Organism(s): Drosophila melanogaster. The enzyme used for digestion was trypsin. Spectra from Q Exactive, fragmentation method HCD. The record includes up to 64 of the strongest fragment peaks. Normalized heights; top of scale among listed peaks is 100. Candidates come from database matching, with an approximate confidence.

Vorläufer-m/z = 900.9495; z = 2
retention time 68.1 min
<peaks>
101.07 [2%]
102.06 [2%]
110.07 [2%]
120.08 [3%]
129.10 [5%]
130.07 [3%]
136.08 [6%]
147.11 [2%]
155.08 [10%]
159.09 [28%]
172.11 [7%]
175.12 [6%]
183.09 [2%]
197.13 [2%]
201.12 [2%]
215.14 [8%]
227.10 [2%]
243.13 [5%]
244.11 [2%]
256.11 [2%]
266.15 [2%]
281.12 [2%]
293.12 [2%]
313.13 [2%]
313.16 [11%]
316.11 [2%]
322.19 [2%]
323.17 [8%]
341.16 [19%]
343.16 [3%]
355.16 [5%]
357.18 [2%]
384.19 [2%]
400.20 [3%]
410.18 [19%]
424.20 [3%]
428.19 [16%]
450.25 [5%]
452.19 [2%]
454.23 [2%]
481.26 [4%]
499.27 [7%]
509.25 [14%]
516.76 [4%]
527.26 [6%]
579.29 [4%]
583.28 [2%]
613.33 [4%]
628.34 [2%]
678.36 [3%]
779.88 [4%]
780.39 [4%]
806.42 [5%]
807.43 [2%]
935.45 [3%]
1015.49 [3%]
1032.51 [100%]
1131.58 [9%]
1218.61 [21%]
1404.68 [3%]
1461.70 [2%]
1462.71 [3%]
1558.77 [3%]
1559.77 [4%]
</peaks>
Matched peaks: {"y1": 175.12, "y2": 322.19, "y3": 450.25, "y4": 579.29, "y5": 678.36, "y6": 806.42, "y7": 935.45, "y8": 1032.51, "y8++": 516.76, "y9": 1131.58, "y10": 1218.61, "y11": 1404.68, "y12": 1461.70, "y13": 1558.77, "y13++": 779.88, "b2": 243.13, "y8-NH3": 1015.49, "a2": 215.14, "internal-PG": 155.08, "internal-VP": 197.13, "internal-EP": 227.10, "internal-GW": 244.11, "internal-PGW": 341.16, "internal-PEQ": 355.16, "internal-EQV": 357.18, "internal-PGWS": 428.19, "internal-PGWSV": 527.26, "immonium Q": 101.07, "immonium E": 102.06, "immonium F": 120.08, "immonium W": 159.09, "y13++ M+1": 780.39, "y12 M+1": 1462.71, "y13 M+1": 1559.77}
Putative peptide: LEPGWSVPEQVEQFR - firm
Chemical formula: C82H121N21O25; Calculated mass: 1799.8842 Da; Error: +0.1 ppm; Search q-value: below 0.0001; Organism: Drosophila melanogaster; Neutral mass: 1799.884 Da; Order not fixed by the main ion series: L1-E2